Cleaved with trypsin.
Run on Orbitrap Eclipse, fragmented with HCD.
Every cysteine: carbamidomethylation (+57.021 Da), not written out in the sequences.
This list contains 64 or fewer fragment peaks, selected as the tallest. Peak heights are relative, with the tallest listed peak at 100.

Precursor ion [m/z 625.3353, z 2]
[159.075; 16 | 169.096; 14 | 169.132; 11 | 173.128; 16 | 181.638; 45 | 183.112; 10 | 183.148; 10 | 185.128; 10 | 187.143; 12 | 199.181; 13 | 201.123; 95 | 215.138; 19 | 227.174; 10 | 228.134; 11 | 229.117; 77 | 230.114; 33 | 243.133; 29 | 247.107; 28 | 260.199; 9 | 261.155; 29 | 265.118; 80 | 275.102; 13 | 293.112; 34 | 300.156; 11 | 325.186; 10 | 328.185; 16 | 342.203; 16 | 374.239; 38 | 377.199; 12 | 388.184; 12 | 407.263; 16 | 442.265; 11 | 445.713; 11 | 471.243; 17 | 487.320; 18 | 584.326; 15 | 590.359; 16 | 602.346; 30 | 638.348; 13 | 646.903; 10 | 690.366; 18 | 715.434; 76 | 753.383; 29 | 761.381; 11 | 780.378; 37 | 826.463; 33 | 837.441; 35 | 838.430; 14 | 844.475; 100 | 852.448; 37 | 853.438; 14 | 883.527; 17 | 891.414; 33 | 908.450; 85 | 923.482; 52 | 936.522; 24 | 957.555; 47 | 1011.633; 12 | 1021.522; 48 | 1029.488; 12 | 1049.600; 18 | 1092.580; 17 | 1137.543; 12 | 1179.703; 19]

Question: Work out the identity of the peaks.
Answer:
261.155,y(2)+ +NK
374.239,y(3)+ +L
487.320,y(4)+ +I
602.346,y(5)+ +D
715.434,y(6)+ +L
844.475,y(7)+ +E
957.555,y(8)+ +I
293.112,b(2)+ +EY
826.463,y(7)-H2O+
275.102,b(2)-H2O+
388.184,b(3)-H2O+
265.118,a(2)+
471.243,int. IELD

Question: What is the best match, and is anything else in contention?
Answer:
- EYIELDILNK, 99%
Probable co-eluting peptide: DLLQDEEFLK, charge 2, m/z 625.32; its peaks: b(2)+ 229.117, b(3)+ 342.203, y(3)+ 407.263, y(6)+ 780.378, y(8)+ 1021.522